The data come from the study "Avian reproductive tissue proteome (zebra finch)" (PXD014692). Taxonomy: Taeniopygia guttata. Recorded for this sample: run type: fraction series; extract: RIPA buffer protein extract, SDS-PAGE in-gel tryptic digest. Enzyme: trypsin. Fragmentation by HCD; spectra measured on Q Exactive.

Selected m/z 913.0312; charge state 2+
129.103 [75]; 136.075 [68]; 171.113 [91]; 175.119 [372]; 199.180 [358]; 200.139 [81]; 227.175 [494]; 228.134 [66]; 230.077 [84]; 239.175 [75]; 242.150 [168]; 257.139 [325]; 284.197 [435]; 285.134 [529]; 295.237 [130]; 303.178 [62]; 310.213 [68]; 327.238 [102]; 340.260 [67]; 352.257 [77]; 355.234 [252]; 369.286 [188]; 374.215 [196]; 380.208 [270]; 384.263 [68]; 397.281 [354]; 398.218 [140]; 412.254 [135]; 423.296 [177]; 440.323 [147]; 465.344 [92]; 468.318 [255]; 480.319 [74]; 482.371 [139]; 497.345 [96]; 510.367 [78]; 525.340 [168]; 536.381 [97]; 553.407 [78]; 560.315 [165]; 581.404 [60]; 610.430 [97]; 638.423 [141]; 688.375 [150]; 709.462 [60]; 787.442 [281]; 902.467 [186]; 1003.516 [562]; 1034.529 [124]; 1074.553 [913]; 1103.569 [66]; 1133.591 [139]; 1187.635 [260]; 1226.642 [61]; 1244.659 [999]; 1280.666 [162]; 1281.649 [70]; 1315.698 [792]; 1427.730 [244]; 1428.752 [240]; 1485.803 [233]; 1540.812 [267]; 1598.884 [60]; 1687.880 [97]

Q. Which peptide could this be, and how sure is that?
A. LLLGLAGLATDVQSVAQR, secure, 99%

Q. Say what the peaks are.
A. 171.113 [LG internal], 175.119 [y1], 199.180 [a2], 200.139 [VQ-CO internal], 227.175 [b2], 228.134 [VQ internal], 242.150 [GLA internal], 284.197 [LLG internal], 303.178 [y2], 340.260 [b3], 355.234 [LGLA internal], 369.286 [a4], 374.215 [y3], 397.281 [b4], 482.371 [a5], 510.367 [b5], 553.407 [a6], 560.315 [y5], 581.404 [b6], 610.430 [a7], 638.423 [b7], 688.375 [y6], 787.442 [y7], 902.467 [y8], 1003.516 [y9], 1074.553 [y10], 1187.635 [y11], 1226.642 [y12-H2O], 1244.659 [y12], 1315.698 [y13], 1485.803 [y15], 1598.884 [y16]

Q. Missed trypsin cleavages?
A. None.